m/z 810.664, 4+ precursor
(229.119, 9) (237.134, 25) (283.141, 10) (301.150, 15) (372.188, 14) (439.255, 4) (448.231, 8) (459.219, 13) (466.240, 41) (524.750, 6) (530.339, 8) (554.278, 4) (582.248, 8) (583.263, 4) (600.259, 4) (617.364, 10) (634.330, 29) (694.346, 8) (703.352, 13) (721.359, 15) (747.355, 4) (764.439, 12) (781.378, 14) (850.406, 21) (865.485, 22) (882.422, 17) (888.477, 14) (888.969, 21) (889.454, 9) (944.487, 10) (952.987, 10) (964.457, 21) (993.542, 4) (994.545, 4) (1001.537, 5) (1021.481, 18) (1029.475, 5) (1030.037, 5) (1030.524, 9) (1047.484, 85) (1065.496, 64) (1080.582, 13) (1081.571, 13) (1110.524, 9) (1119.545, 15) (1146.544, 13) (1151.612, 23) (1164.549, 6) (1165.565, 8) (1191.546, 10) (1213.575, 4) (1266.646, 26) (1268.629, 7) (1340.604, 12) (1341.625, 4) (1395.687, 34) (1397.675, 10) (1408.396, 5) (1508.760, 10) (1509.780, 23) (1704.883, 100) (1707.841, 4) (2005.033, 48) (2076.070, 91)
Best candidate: HVTQPASENTVATQAPVIEDASQTFSGGIRK (near certain)
Modified residues: none | Monoisotopic mass: 3238.6218 Da | Matched intensity: 74% | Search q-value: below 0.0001 | From protein: Succinate dehydrogenase assembly factor 4, mitochondrial (SMACR_08127, A0A8S8ZGN6) | Position in protein: 86-116 | Organism: Sordaria macrospora | Stretches of unproven order: H1-V2, T3-Q4, P5-A6, T13-Q14, P16-V17, G27-K31
Matched peaks: {"b2": 237.134, "int ATQ-H2O": 283.141, "int ATQ": 301.150, "int ATQA": 372.188, "int PVIE": 439.255, "b4-H2O": 448.231, "b4": 466.240, "y5": 530.339, "int PVIED": 554.278, "int PASENT": 600.259, "y6": 617.364, "b6": 634.330, "b7-H2O": 703.352, "b7": 721.359, "y7": 764.439, "b8": 850.406, "y8": 865.485, "y17++": 888.477, "b9": 964.457, "y9": 993.542, "y9 isotope": 994.545, "y20-NH3++": 1030.037, "b10-H2O": 1047.484, "b10": 1065.496, "y10": 1080.582, "b11-H2O": 1146.544, "y11": 1151.612, "b11": 1164.549, "y12": 1266.646, "y13": 1395.687, "y14": 1508.760, "y16": 1704.883, "y19": 2005.033, "y20": 2076.070}

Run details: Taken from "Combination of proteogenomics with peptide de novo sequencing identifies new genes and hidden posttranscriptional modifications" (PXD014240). Origin (species): Sordaria macrospora. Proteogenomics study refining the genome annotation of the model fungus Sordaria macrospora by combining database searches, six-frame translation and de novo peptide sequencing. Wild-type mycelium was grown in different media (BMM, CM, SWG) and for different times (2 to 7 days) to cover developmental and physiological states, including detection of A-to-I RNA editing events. The sample: strain: R19027 (wild type); genotype: wild type; genome: PRJNA391581; material: mycelium; time: 7 days; medium: BMM liquid medium; method: trypsin digestion, pH 8. The proteins underwent trypsin digestion.